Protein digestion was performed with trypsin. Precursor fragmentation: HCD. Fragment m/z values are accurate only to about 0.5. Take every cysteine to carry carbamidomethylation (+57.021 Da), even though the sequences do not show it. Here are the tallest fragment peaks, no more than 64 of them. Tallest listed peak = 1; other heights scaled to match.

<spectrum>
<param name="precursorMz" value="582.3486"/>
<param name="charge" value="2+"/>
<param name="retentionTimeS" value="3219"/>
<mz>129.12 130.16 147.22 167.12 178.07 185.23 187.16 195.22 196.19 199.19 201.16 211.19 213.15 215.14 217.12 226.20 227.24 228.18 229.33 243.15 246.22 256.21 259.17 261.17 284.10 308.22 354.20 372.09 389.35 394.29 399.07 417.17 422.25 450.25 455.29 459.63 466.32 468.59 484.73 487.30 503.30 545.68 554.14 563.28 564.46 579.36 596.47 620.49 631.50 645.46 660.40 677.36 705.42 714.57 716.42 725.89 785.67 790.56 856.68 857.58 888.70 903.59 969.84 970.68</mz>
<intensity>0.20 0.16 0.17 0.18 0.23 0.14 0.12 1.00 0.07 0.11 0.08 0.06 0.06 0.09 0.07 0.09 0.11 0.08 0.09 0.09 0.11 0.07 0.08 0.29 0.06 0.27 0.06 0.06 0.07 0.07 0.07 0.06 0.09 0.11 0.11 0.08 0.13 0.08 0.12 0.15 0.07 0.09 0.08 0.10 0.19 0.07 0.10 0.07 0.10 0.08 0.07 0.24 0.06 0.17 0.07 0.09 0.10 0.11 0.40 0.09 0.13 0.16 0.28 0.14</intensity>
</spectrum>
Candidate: GHLAAINLINK 99%
PTMs: none
Calculated monoisotopic mass: 1162.6822 Da
Precursor error: +0.3 ppm
Bond coverage: 10 of 10
Protein match: ABC transporter, periplasmic substrate-binding protein, putative (DR_1655, Q9RTV1)
Position in protein: 250-260
Protein's organism: Deinococcus radiodurans
Labelled peaks: 129.12: y1-H2O, 147.22: y1, 167.12: a2, 195.22: b2, 243.15: y2-H2O, 261.17: y2, 308.22: b3, 450.25: b5, 487.30: y4, 554.14: y10^2, 563.28: b6, 660.40: b7-NH3, 677.36: b7, 714.57: y6, 785.67: y7, 790.56: b8, 856.68: y8, 857.58: y8 iso1, 903.59: b9, 969.84: y9, 970.68: y9 iso1